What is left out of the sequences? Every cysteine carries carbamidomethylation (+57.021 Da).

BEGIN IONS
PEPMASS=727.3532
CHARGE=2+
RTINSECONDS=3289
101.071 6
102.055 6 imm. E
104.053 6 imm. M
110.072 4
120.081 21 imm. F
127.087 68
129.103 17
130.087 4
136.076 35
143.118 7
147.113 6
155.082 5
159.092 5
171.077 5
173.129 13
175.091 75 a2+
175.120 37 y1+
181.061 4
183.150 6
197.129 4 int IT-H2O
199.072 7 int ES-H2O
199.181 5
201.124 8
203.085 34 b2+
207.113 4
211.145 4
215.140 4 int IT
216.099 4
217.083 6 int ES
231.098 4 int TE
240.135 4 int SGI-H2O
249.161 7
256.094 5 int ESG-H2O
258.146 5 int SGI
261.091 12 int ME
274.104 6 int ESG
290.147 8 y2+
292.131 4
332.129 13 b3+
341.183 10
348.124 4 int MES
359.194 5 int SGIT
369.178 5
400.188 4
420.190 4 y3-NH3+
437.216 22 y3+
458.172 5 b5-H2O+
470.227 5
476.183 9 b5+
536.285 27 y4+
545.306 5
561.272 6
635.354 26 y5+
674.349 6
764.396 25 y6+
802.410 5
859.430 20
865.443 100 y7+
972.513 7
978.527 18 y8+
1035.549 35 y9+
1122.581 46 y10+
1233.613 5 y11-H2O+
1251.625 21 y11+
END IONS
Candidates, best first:
* AMESGITEVVFDR (confidence 0.99)
Mods: none | Formula: C62H100N16O22S | Mass error: -0.0 ppm | Backbone bonds with an ion: 11 of 12 | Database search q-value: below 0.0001 | Observed mass: 1452.692 Da

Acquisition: Experimental condition: organism: mouse cecal microbiota; treatment: 100% U-13C glucose labelling; medium: deoxygenated M9 medium with 0.3 g/L sodium thioglycolate; setting: anaerobic incubation. enzyme=trypsin. Instrument used: Orbitrap Fusion Lumos. Fragmentation used: HCD.